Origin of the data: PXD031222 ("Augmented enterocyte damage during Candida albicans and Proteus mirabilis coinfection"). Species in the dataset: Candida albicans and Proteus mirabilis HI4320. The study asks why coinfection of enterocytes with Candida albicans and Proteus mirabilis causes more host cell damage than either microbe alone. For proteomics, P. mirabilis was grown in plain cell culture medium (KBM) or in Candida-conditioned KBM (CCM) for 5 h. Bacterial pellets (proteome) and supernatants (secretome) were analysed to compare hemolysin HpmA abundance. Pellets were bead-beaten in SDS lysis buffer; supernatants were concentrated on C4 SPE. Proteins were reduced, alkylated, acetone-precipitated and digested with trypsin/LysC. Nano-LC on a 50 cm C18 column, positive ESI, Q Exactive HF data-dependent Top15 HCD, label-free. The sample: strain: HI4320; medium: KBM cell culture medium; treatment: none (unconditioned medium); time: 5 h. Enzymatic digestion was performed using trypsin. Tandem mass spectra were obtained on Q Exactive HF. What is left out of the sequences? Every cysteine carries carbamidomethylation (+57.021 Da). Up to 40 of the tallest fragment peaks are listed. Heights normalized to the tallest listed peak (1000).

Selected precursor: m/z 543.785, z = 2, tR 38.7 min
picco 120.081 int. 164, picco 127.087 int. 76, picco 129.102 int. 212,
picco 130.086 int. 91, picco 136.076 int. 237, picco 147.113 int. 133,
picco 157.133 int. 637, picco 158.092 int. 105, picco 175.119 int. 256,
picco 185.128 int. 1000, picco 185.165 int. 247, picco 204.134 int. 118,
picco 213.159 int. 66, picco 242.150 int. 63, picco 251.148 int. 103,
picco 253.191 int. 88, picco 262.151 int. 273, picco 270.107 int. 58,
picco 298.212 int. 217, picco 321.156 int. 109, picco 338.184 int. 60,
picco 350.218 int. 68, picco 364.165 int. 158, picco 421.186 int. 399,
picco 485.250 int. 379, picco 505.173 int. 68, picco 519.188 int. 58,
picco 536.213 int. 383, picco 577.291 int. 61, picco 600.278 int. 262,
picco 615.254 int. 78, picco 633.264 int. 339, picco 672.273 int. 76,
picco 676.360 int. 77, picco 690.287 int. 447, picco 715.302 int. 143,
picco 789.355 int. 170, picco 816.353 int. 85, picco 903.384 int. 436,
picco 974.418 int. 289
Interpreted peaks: 147.113 [y1 +K] | 204.134 [y2 +G] | 364.165 [y3 +C] | 421.186 [y4 +G] | 536.213 [y5 +N[Deamidated]] | 633.264 [y6 +P] | 690.287 [y7 +G] | 789.355 [y8 +V] | 185.128 [b2 +IA] | 298.212 [b3 +L] | 129.102 [y1-H2O] | 130.086 [y1-NH3] | 519.188 [y5-NH3] | 157.133 [a2] | 185.165 [internal LV-CO] | 213.159 [internal LV] | 270.107 [internal GPN[Deamidated]]
Match: IALVGPN[Deamidated]GCGK
Confidence: almost certain, 99%
Elemental formula: C46H79N13O15S
Intensity explained: 57%
Bond coverage: 9 of 10
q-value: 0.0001
Source protein: ATP-binding protein Uup (uup, B4EVC7)
Location: 348-358
Protein's organism: Proteus mirabilis